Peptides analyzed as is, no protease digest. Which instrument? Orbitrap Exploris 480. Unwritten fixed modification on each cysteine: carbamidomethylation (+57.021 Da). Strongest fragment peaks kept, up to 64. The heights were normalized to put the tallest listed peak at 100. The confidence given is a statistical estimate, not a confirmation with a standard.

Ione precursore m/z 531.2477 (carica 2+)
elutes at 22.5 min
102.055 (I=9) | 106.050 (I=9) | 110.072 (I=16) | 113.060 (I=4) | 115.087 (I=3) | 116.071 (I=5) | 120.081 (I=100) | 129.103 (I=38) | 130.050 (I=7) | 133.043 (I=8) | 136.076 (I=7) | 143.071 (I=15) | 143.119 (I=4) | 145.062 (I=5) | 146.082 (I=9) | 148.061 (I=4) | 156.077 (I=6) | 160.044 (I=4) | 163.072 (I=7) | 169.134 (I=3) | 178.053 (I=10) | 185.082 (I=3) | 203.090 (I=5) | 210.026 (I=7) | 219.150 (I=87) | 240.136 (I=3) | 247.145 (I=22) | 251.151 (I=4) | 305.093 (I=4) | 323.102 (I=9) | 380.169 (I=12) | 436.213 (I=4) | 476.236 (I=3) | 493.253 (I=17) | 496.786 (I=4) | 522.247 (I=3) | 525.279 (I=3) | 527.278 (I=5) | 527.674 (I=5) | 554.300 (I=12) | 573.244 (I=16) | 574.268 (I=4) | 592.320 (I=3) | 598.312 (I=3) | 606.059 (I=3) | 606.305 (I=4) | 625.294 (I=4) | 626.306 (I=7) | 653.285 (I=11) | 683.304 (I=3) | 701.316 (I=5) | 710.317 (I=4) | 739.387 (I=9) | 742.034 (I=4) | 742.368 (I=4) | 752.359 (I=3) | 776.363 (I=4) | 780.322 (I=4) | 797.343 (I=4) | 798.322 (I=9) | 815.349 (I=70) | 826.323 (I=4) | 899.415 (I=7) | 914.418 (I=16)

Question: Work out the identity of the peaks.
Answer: 106.050 = y1 +S, 163.072 = y2 +G, 323.102 = y3 +C, 573.244 = y5 +HL, 815.349 = y7 +NQ, 914.418 = y8 +V, 247.145 = b2 +FV, 626.306 = b5 +NQH, 739.387 = b6 +L, 899.415 = b7 +C, 145.062 = y2-H2O, 305.093 = y3-H2O, 797.343 = y7-H2O, 798.322 = y7-NH3, 219.150 = a2, 598.312 = a5, 522.247 = precursor-H2O++, 251.151 = int. HL, 380.169 = int. NQH, 493.253 = int. NQHL, 110.072 = H immonium, 120.081 = F immonium, 133.043 = C(cam) immonium

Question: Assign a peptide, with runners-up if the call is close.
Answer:
1. FVNQHLCGS 99%

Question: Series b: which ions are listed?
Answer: b2, b5, b6 and b7.

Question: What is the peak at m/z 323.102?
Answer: At m/z 323.102 the ion is y3, which denotes the last 3 residues (CGS), charge 1+.